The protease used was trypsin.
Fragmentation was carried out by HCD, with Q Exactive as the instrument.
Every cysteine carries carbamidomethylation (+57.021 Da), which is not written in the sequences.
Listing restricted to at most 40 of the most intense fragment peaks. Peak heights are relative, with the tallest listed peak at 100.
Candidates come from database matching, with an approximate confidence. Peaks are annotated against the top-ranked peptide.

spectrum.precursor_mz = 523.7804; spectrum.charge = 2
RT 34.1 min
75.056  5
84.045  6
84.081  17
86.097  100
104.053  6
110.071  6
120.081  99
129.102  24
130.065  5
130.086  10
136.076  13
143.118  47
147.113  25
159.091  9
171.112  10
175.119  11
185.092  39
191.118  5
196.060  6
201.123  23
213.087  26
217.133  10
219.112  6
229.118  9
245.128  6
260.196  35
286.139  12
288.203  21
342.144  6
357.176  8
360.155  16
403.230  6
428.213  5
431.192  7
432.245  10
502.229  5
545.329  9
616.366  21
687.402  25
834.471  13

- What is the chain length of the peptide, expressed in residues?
  The peptide has 10 residues.

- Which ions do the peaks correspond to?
  86.097: imm. L/I
120.081: imm. F
143.118: int. LG-CO
185.092: a2
260.196: y2
213.087: b2
147.113: y1
687.402: y7
129.102: y1-H2O
201.123: int. DI-CO
616.366: y6
84.081: imm. K-NH3
360.155: b3
834.471: y8
286.139: int. LGD
130.086: y1-NH3
171.112: int. LG
432.245: y4
217.133: int. PF-CO
545.329: y5
229.118: int. DI
357.176: int. ALGD
431.192: b4
219.112: int. FA
342.144: b3-H2O
245.128: int. PF
191.118: int. FA-CO
502.229: b5

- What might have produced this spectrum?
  {"DPFAALGDIK": "99%"}

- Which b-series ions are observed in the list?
  b2, b3, b4 and b5.